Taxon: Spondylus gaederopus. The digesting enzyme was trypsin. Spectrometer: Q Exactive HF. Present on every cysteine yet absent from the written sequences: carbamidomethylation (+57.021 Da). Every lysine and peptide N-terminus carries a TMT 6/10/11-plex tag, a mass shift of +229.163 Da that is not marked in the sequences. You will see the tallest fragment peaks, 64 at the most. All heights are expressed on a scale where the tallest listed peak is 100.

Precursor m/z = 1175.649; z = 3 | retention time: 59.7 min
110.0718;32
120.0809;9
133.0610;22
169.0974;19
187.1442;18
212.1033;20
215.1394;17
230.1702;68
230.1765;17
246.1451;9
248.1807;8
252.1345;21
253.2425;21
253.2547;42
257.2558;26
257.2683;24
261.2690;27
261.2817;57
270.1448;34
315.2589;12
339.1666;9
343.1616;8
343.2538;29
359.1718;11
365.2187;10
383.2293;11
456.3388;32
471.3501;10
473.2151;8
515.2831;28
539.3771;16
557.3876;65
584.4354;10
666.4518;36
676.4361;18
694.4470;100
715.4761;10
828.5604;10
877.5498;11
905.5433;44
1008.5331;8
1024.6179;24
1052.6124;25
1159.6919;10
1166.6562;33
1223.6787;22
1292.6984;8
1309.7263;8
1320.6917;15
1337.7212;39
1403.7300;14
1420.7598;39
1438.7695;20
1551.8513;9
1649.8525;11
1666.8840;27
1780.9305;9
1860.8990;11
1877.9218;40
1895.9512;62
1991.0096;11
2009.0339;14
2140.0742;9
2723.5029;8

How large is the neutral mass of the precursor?
3523.925 Da, from (m/z − 1.00728) × 3.

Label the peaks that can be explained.
110.0718 = immonium H, 120.0809 = immonium F, 133.0610 = y(1), 169.0974 = PA internal, 187.1442 = IT-CO internal, 212.1033 = PN internal, 215.1394 = IT internal, 230.1702 = tag ion, 246.1451 = y(2), 252.1345 = PAT-H2O internal, 270.1448 = PAT internal, 315.2589 = a(1), 343.1616 = LDN internal, 343.2538 = b(1), 359.1718 = PNF internal, 383.2293 = PATL internal, 456.3388 = b(2), 471.3501 = IK internal, 473.2151 = PNFN internal, 515.2831 = y(5), 539.3771 = b(3)-H2O, 557.3876 = b(3), 584.4354 = LIK internal, 666.4518 = a(4), 676.4361 = b(4)-H2O, 694.4470 = b(4), 715.4761 = MLIK internal, 877.5498 = a(6), 905.5433 = b(6), 1024.6179 = a(7), 1052.6124 = b(7), 1159.6919 = y(9), 1166.6562 = b(8), 1223.6787 = b(9), 1309.7263 = a(10), 1320.6917 = b(10)-NH3, 1337.7212 = b(10), 1420.7598 = b(11)-H2O, 1438.7695 = b(11), 1551.8513 = b(12), 1649.8525 = b(13)-NH3, 1666.8840 = b(13), 1780.9305 = b(14), 1895.9512 = b(15), 1991.0096 = b(16)-H2O, 2009.0339 = b(16), 2140.0742 = b(17), 2723.5029 = b(20)

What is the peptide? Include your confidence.
IITHPNFNGNTLDNDIMLIKLSSPATLN (99%)

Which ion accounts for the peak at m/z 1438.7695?
m/z 1438.7695 represents b(11), namely the first 11 residues (IITHPNFNGNT), charge 1+.

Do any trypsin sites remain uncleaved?
1, on the C-terminal side of K20.

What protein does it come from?
Trypsin (P00761, Sus scrofa), residues 78 to 105.

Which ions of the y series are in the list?
y1, y2, y5 and y9.